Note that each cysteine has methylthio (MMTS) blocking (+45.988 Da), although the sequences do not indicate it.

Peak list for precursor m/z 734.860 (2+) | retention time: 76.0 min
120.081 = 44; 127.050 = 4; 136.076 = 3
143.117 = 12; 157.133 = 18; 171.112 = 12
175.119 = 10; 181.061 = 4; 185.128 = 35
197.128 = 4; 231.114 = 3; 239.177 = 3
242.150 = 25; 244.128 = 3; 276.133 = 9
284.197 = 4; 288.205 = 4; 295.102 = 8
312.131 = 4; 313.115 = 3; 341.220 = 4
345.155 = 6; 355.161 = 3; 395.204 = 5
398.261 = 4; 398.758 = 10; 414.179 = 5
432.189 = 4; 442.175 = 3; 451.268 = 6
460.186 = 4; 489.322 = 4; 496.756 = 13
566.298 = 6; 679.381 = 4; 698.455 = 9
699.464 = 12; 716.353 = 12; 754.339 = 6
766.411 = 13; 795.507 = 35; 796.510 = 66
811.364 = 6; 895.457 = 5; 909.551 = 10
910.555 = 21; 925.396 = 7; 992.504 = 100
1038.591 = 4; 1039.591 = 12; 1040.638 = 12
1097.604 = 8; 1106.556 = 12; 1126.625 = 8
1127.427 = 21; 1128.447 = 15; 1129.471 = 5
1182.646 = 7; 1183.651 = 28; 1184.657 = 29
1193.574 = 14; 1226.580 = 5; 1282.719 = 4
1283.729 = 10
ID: GAFSNPESLDLYR
Probability: 99%
PTMs: none
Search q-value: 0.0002
Protein: Acetoacetyl-CoA synthetase (Aacs, Q9JMI1)
Residues: 652-664
Protein's organism: Rattus norvegicus
Observed mass: 1467.705 Da
Explained peaks: 992.504: y8 | 120.081: imm(F) | 1193.574: y10 | 766.411: y6 | 496.756: y8^2+ | 1106.556: y9 | 175.119: y1 | 276.133: b3 | 566.298: y4 | 345.155: b4-18 | 451.268: y3 | 895.457: y7 | 679.381: y5 | 460.186: b5-17 | 136.076: imm(Y)
Another precursor seems to contribute: ALVGSENPPLTVIR, charge 2, m/z 733.42; its peaks: 185.128: b2 | 284.197: b3 | 288.205: y2 | 341.220: b4 | 698.455: y6 | 795.507: y7 | 909.551: y8 | 1038.591: y9 | 1182.646: y11

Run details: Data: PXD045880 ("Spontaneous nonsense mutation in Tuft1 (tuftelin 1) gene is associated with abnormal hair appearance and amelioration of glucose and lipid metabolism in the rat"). In terms of species, the sample is from Rattus norvegicus. Sample details: strain: BXH6 recombinant inbred; material: liver; genotype: wild type. The sample was digested using trypsin. Instrument and fragmentation method: Orbitrap Exploris 480, HCD.